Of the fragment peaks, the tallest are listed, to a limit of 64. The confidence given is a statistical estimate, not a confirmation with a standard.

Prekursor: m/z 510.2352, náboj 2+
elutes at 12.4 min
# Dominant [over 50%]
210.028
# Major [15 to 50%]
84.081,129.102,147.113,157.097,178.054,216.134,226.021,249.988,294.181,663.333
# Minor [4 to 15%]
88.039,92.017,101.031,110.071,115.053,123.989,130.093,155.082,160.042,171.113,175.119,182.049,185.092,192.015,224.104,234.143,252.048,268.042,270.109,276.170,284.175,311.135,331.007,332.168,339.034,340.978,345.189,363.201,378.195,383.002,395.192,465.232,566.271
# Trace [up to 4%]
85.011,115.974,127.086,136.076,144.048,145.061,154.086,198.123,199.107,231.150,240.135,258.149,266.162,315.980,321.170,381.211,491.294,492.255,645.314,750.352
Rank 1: DGPSPTSGSSK (99%)
Mods: none
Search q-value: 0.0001
Protein's organism: Mus musculus
Measured neutral mass: 1018.456 Da
Residues whose order the peaks leave open: D1-P3, G8-S9
Identified fragments: 129.102 is y1-H2O, 663.333 is y7, 147.113 is y1, 216.134 is y2-H2O, 84.081 is imm K-NH3, 234.143 is y2, 465.232 is y5, 332.168 is y7^2, 566.271 is y6, 378.195 is y4, 270.109 is b3, 88.039 is a1, 145.061 is a2, 750.352 is y8, 645.314 is y7-H2O

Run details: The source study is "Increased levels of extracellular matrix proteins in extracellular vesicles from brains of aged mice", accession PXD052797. Origin (species): Mus musculus. The sample: strain: C57BL/6J; material: brain extracellular vesicles. Digestion was done with trypsin. The peptides were measured on Q Exactive HF.